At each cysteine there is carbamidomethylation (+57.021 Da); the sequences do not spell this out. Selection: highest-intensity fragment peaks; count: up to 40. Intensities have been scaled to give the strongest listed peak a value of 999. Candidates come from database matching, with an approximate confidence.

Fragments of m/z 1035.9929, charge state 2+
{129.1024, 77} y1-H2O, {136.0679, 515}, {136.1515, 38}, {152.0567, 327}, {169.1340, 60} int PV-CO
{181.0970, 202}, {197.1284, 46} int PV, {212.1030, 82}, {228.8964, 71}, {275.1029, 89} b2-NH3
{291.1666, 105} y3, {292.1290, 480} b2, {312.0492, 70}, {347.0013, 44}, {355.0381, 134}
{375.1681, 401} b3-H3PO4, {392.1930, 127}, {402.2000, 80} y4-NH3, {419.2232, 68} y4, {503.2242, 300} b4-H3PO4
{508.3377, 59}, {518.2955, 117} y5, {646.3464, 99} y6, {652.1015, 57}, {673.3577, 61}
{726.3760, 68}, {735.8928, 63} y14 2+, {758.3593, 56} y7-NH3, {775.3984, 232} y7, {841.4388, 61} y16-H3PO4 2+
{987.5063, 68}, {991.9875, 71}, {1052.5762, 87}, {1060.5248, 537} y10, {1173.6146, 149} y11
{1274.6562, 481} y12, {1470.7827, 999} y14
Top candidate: YQT[+79.9663]QPVTLGEVEQVQSGK (confidence 99%)
PTMs: phosphorylation on T3 | Elemental formula: C86H140N23O34P | Precursor error: +2.0 ppm | Share of listed intensity explained: 68% | Protein: Supervillin (SVIL, O95425) | Position in protein: 850-867 | Taxon: Homo sapiens | Observed mass: 2069.971 Da | Order taken from the database: Y1-Q2, T3-Q4, P5-V6, G9-V11, S16-K18

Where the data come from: Species: Homo sapiens. The sample: strain: Nalm-6; material: leukaemia cells isolated from co-culture; health: acute lymphoblastic leukaemia; medium: RPMI 1640 with 10% FBS; extract: phosphopeptides (TiO2 enrichment). Digestion protease: trypsin. Mass spectrometer: Q Exactive.